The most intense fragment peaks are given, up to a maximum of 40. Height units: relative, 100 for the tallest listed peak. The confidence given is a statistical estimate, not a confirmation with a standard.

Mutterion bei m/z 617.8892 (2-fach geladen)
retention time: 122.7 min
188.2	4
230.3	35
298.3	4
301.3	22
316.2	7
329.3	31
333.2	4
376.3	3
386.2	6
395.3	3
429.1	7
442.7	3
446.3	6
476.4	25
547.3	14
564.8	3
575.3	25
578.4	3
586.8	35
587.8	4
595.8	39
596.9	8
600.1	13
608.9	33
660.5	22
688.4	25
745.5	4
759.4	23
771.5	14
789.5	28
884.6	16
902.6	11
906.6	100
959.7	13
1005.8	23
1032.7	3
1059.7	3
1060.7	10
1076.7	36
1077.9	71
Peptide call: [+229.1629]-VFVLTLGTR
Confidence: firm
Alternatives: nothing close
Precursor error: -0.8 ppm
Intensity explained: 59%
Cleavages seen: 8 of 8
Residues the ladder does not order: none
Annotation: 906.6 y8; 608.9 prec-H2O(2+); 329.3 b1; 789.5 b5; 575.3 b3; 688.4 b4; 476.4 b2; 759.4 y7; 660.5 y6; 301.3 a1; 884.6 b6-H2O; 771.5 b5-H2O; 547.3 y5 or a3; 959.7 b7; 902.6 b6; 1060.7 b8; 316.2 y3-NH3; 429.1 y4-NH3; 446.3 y4; 333.2 y3; 1032.7 a8

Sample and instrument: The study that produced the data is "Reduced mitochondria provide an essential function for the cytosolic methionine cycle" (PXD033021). Sampled organism(s): Paratrimastix pyriformis. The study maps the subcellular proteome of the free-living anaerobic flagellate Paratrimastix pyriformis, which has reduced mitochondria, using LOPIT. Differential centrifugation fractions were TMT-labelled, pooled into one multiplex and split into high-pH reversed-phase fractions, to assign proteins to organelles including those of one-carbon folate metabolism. Recorded for this sample: material: cells; tmt channels: differential centrifugation subcellular fractions (LOPIT). Digest: trypsin. Instrument: Orbitrap Fusion; fragmentation: CID. Expect fragment mass errors of up to 0.5 m/z.